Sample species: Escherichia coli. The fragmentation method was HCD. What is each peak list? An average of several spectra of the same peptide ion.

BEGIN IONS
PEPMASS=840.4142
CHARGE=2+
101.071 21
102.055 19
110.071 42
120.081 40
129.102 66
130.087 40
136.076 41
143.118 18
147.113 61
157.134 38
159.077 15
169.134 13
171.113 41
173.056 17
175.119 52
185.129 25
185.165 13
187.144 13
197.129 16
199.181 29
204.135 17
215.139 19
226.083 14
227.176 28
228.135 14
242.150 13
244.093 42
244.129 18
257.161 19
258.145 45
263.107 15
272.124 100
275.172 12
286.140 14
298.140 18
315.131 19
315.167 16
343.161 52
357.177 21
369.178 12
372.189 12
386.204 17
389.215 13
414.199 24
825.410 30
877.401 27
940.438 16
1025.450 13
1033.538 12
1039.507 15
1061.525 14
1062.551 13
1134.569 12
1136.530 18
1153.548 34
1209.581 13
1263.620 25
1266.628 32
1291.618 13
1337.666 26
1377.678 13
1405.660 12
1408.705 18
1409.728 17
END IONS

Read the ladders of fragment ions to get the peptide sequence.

The precursor at m/z 840.4142 with charge 2+ has a neutral mass of 1678.814 Da.

y ions: C-terminus first, starting mass water plus a proton (19.018):
y1 147.113: +128.095 = K
y2 275.172: +128.059 = Q
y3 389.215: +114.043 = N
y? 940.438: +551.223 = a gap, left open
y? 1039.507: +99.069 = V
y? 1153.548: +114.041 = N
y? 1266.628: +113.080 = L/I
y? 1337.666: +71.038 = A
y? 1408.705: +71.039 = A
Last y ion to whole peptide (MH+): 271.12 = possibly D + R

b series | from N-terminus | start H+ (1.007):
b2 173.056: +172.049 = possibly D + G
b3 272.124: +99.068 = V
b4 343.161: +71.037 = A
b5 414.199: +71.038 = A
b? 877.401: +463.202 = a gap, left open
b? 1061.525: +184.124 = possibly A + L/I
b? 1291.618: +230.093 = possibly E + T, or M + V
b? 1405.660: +114.042 = N
Last b ion to MH+ minus water: 256.15 = possibly K + Q

From b 877.401, y 940.438 and the neutral mass: 137.01 = D(+21.98)

Result: <172.049>VAALNVD[Cation:Na]<184.124><230.093>NQK, incomplete where a mass is shown. I and L are not distinguished.

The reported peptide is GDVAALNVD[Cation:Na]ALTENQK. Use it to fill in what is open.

172.049 = GD (calculated 172.048)
184.124 = AL (calculated 184.121)
230.093 = TE (calculated 230.090)
The whole peptide comes to 1678.814 Da, against 1678.814 measured.

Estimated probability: 0.99
Assigned peaks:
| m/z | ion |
|---|---|
| 101.071 | imm. Q |
| 102.055 | imm. E |
| 129.102 | y1-H2O |
| 130.087 | y1-NH3 |
| 147.113 | y1 |
| 173.056 | b2 |
| 242.150 | internal-VAA |
| 244.129 | a3 |
| 257.161 | y2-H2O |
| 258.145 | y2-NH3 |
| 272.124 | b3 |
| 275.172 | y2 |
| 286.140 | internal-DVA |
| 315.167 | a4 |
| 343.161 | b4 |
| 357.177 | internal-DVAA |
| 372.189 | y3-NH3 |
| 386.204 | a5 |
| 389.215 | y3 |
| 414.199 | b5 |
| 877.401 | b9 |
| 940.438 | y8 |
| 1033.538 | a11 |
| 1039.507 | y9 |
| 1061.525 | b11 |
| 1136.530 | y10-NH3 |
| 1153.548 | y10 |
| 1263.620 | a13 |
| 1266.628 | y11 |
| 1291.618 | b13 |
| 1337.666 | y12 |
| 1377.678 | a14 |
| 1405.660 | b14 |
| 1408.705 | y13 |
| 1409.728 | y13 13C |